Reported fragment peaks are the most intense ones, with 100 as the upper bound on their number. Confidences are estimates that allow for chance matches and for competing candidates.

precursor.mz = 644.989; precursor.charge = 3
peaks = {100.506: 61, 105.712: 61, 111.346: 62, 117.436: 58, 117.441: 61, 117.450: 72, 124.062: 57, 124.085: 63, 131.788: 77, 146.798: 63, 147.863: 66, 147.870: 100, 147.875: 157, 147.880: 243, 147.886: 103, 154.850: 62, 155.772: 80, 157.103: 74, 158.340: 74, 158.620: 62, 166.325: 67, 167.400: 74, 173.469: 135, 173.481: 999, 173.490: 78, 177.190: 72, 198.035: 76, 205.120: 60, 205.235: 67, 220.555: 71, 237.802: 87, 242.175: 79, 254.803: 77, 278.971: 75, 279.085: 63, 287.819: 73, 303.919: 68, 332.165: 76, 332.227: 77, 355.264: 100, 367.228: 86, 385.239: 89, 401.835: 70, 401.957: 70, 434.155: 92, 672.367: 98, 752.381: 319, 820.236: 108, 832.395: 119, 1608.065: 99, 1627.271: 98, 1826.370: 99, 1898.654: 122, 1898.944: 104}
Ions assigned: [(672.367, "y12^2"), (752.381, "y13^2"), (832.395, "y14^2")]
Call: GLVC[+57.0215]C[+57.0215]LLEGADREAELK, tentative
Neutral mass: 1931.945 Da

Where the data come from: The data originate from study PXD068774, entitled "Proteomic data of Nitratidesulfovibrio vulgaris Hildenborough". This sample is of Nitratidesulfovibrio vulgaris str. Hildenborough origin. The study examines how the sulfonamide antibiotic sulfamethoxazole (SMX) affects the physiology and proteome of the sulfate-reducing bacterium Nitratidesulfovibrio vulgaris Hildenborough, which transforms SMX anaerobically. Triplicate cultures grown on hydrogen plus acetate with sulfate, with or without 100 µM SMX, and SMX cultures grown with lactate and sulfate were harvested in stationary phase for label-free shotgun proteomics. Proteins were cut into peptides with trypsin. Instrument = Orbitrap Fusion; fragmentation = HCD.